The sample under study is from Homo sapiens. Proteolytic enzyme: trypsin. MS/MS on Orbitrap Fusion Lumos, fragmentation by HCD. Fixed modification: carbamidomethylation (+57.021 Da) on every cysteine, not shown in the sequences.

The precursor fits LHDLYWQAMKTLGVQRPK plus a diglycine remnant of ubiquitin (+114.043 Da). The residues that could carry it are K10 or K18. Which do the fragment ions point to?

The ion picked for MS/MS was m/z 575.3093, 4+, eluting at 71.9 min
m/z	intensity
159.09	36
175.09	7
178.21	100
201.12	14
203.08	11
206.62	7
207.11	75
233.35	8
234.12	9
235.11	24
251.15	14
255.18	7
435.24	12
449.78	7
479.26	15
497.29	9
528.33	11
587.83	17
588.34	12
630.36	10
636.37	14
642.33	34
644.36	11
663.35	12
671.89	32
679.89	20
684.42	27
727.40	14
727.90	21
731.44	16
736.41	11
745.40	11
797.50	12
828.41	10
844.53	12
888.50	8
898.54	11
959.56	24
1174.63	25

The site that agrees with y(4) at 528.33, y(6) at 684.42 and y(7) at 797.50 is K10 and not K18. LHDLYWQAMK[GG]TLGVQRPK, modified at K10.

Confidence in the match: confident, 99%
Ions assigned:
ion	m/z
y(4)	528.33
y(6)	684.42
y(7)	797.50
y(10)++	636.37
y(11)++	671.89
b(2)	251.15
b(4)	479.26
b(5)	642.33
b(6)	828.41
y(12)-NH3++	727.40
imm(W)	159.09
y(12)-NH3++ iso1	727.90